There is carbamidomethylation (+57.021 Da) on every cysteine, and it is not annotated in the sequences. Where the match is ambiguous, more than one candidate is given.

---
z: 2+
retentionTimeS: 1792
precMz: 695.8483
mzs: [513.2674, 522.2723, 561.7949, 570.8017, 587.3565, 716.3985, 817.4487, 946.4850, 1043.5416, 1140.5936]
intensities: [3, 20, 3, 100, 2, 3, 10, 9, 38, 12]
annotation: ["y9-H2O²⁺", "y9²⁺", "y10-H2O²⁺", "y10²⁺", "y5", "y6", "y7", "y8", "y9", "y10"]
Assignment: YSPPETEEIAVR
Estimated probability: 99%
Modified residues: none; Monoisotopic mass: 1389.6776 Da; Precursor mass error: +3.2 ppm; Share of listed intensity explained: 100%; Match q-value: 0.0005

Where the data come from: Sample species: Arabidopsis thaliana. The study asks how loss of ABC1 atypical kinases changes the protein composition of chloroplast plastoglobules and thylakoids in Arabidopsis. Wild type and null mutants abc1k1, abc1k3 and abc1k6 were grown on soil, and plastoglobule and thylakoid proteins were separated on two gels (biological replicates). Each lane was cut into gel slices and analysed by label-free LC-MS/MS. Recorded for this sample: strain: Col-0; time: 2.5 weeks growth; medium: soil, 16 hour photoperiod. Proteolysis was carried out with trypsin. The spectra were recorded on Q Exactive.